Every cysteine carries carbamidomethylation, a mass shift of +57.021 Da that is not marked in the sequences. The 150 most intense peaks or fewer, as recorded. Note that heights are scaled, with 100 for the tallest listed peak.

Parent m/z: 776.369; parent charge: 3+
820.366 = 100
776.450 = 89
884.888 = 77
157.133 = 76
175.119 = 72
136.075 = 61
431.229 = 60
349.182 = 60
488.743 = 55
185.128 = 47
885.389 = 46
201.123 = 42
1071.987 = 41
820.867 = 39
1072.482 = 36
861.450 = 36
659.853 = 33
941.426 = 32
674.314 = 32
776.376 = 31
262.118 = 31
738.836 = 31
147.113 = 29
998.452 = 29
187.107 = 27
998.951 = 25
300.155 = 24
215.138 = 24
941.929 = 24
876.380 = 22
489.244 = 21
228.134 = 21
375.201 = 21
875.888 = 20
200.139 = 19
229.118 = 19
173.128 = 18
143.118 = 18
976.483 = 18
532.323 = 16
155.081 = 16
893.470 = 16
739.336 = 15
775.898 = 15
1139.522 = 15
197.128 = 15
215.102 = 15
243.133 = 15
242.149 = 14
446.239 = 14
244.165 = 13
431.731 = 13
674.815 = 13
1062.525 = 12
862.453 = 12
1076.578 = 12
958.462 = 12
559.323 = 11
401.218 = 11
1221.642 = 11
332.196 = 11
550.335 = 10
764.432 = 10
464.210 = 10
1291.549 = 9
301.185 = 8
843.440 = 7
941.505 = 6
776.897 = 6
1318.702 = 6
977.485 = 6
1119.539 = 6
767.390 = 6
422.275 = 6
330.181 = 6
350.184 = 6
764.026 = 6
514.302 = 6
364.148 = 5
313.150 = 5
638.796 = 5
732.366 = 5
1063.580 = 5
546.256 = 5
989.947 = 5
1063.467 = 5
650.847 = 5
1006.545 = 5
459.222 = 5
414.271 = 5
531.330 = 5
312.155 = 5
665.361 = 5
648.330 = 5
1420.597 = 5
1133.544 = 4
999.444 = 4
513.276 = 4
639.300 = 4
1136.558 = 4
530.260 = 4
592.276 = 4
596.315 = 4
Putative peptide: AIFNLEYEANADN(deam)GRLADSSR
Certainty: confident, 99%
Other contenders: none
Molecular formula: C98H151N29O37 | Measured neutral mass: 2326.085 Da
Fragment ions:
136.075,immonium Y
157.133,a2
175.119,y1
185.128,b2
200.139,NL-CO internal
215.138,LE-CO internal
228.134,NL internal
243.133,LE internal
262.118,FN internal
300.155,LAD internal
332.196,b3
349.182,y3
350.184,y3 isotope
364.148,YEA internal
375.201,IFN internal
431.229,y8++
431.731,y8++ isotope
446.239,b4
464.210,y4
488.743,y9++
489.244,y9++ isotope
531.330,a5
546.256,y10++
559.323,b5
638.796,y12++
639.300,y12++ isotope
648.330,y6
674.314,y13++
674.815,y13++ isotope
738.836,y14++
739.336,y14++ isotope
820.366,y15++
820.867,y15++ isotope
843.440,y8-H2O
861.450,y8
862.453,y8 isotope
875.888,y16-H2O++
884.888,y16++
885.389,y16++ isotope
941.426,y17++
941.929,y17++ isotope
958.462,y9-H2O
976.483,y9
977.485,y9 isotope
998.452,y18++
998.951,y18++ isotope
999.444,y18++ 2nd isotope
1063.467,y19-NH3++
1071.987,y19++
1072.482,y19++ isotope

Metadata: Protein digestion was performed with trypsin. Analysis was carried out on Q Exactive.